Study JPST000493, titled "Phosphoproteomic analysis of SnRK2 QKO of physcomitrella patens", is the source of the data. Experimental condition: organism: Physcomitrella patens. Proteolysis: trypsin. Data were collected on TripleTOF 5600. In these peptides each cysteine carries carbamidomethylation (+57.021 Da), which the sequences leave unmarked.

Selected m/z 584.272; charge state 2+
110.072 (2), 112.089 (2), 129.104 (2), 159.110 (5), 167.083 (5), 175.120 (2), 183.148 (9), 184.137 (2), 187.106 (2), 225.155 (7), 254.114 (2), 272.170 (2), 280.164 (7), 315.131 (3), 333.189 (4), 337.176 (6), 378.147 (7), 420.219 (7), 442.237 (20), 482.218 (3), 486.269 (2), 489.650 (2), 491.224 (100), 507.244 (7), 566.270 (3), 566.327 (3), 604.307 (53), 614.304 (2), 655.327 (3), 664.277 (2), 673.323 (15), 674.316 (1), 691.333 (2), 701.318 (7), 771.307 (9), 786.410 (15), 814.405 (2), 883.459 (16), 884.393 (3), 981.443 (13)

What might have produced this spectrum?
SVPIS[Phospho]PSSASR
Confidence: 99%

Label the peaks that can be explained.
175.12 is y1, 333.19 is y3, 420.22 is y4, 604.31 is y6, 771.31 is y7, 884.39 is y8, 981.44 is y9, 491.22 is y9^2, 187.11 is b2, 673.32 is y7-H3PO4, 786.41 is y8-H3PO4, 883.46 is y9-H3PO4, 442.24 is y9-H3PO4^2, 482.22 is y9-H2O^2, 159.11 is a2

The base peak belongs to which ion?
m/z 491.224 corresponds to y9^2, i.e. the last 9 residues (PISPSSASR), charge 2+.

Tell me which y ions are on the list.
y1, y3, y4, y6, y7, y8 and y9.

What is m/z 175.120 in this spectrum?
Peak at m/z 175.120, assigned y1: the last residue (R), charge 1+.

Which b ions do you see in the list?
b2.